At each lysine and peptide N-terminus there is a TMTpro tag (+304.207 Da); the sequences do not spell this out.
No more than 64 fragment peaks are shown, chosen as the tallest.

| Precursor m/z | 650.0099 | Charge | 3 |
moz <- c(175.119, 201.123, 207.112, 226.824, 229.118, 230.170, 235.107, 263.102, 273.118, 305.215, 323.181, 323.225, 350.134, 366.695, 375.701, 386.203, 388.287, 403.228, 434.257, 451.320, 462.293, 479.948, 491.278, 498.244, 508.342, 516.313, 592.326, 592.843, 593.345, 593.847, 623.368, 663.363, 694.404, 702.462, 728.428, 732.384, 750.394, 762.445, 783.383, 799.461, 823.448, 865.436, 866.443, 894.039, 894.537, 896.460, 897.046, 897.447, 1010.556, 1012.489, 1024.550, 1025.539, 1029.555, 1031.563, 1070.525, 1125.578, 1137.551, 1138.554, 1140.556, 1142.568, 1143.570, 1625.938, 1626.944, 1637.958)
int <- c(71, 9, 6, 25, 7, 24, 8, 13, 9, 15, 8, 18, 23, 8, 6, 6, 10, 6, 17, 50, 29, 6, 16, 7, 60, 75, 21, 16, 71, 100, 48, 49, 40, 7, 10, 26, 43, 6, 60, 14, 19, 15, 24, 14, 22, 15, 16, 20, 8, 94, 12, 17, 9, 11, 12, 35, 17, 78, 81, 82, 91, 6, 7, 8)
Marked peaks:
451.320 → y1
508.342 → y2
623.368 → y3
694.404 → y4
823.448 → y5
491.278 → b2
592.326 → b3
663.363 → b4
750.394 → b5
1012.489 → b7
1125.578 → b8
732.384 → b5-H2O
350.134 → int. SFD
305.215 → tag ion
Candidates, best first:
* GETASFDIEAN(+0.98)GK (0.99)
PTMs: deamidation on N11; Molecular formula: C72[13C]14H136N16[15N]4O30; Monoisotopic mass: 1947.0082 Da; Error: -0.2 ppm; Backbone bonds with an ion: 10 of 12; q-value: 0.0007; Residues whose order the peaks leave open: G1-E2, F6-D7

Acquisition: Enzyme used for proteolysis: trypsin. The data come from Orbitrap Fusion Lumos.